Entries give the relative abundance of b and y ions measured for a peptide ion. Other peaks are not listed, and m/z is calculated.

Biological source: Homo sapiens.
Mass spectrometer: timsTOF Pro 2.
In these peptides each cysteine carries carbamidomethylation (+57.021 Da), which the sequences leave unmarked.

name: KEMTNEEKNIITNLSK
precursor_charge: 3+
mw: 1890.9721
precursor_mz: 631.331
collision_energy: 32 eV
peakList:
  347.2289: 44  # y3
  515.8164: 75  # y9++
  552.7531: 98  # b9++
  604.2759: 50  # b5
  675.4036: 31  # y6
  733.3185: 81  # b6
  788.4876: 66  # y7
  817.9246: 33  # y14++
  862.3611: 19  # b7
  882.4459: 64  # y15++
  990.4561: 100  # b8

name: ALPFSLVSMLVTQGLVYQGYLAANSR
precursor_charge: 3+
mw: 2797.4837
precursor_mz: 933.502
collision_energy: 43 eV
peakList:
  376.1939: 26  # y3
  429.2496: 32  # b4
  447.2310: 56  # y4
  490.2514: 6  # y9++
  516.2817: 13  # b5
  518.2681: 57  # y5
  571.7831: 6  # y10++
  629.3657: 35  # b6
  631.3522: 100  # y6
  728.4341: 29  # b7
  770.3994: 22  # y14++
  794.4155: 5  # y7
  815.4662: 17  # b8
  851.4370: 86  # y8
  946.5067: 6  # b9
  979.4955: 32  # y9
  1059.5907: 7  # b10
  1142.5590: 39  # y10
  1158.6592: 28  # b11
  1241.6273: 45  # y11
  1307.6885: 6  # y24++
  1354.7114: 20  # y12
  1411.7328: 37  # y13
  1444.7869: 13  # b14

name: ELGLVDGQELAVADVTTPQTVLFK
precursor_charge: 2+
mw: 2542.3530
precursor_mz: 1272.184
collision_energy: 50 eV
peakList:
  294.1812: 45  # y2
  300.1554: 24  # b3
  506.3337: 69  # y4
  512.3079: 39  # b5
  607.3813: 73  # y5
  627.3348: 18  # b6
  812.4149: 40  # b8
  832.4927: 47  # y7
  933.5404: 100  # y8
  1034.5881: 89  # y9
  1054.5415: 95  # b10
  1248.6835: 53  # y11
  1319.7206: 23  # y12
  1489.8260: 19  # y14

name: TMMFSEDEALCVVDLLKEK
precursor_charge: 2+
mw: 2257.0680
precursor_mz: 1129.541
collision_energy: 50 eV
peakList:
  364.1359: 88  # b3
  404.2504: 63  # y3
  511.2043: 22  # b4
  517.3344: 55  # y4
  630.4185: 84  # y5
  727.2789: 82  # b6
  745.4454: 100  # y6
  1103.6129: 47  # y9
  1155.4697: 57  # b10
  1216.6970: 22  # y10
  1287.7341: 24  # y11
  1315.5004: 20  # b11
  1416.7767: 24  # y12

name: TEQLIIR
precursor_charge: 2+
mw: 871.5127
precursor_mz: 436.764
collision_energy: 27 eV
peakList:
  288.2030: 50  # y2
  359.1561: 10  # b3
  401.2871: 69  # y3
  514.3712: 73  # y4
  642.4297: 100  # y5
  771.4723: 26  # y6

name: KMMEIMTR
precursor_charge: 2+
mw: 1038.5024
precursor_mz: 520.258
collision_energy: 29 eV
peakList:
  276.1666: 85  # y2
  391.1832: 30  # b3
  407.2071: 92  # y3
  520.2912: 65  # y4
  649.3338: 35  # y5
  764.3503: 73  # b6
  780.3743: 97  # y6
  911.4147: 100  # y7

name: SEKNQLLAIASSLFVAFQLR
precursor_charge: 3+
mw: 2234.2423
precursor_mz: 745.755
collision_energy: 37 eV
peakList:
  563.3300: 15  # y4
  578.3220: 80  # b11++
  634.3671: 30  # y5
  700.3624: 100  # b6
  733.4355: 34  # y6
  813.4465: 18  # b7
  880.5040: 14  # y7
  884.4836: 14  # b8
  997.5677: 14  # b9
  1080.6200: 35  # y9

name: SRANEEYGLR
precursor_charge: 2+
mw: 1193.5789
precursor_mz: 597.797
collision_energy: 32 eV
peakList:
  429.2205: 20  # b4
  508.2878: 93  # y4
  558.2631: 100  # b5
  637.3304: 18  # y5
  687.3057: 71  # b6
  766.3730: 53  # y6
  880.4159: 36  # y7
  907.3904: 47  # b8
  951.4531: 45  # y8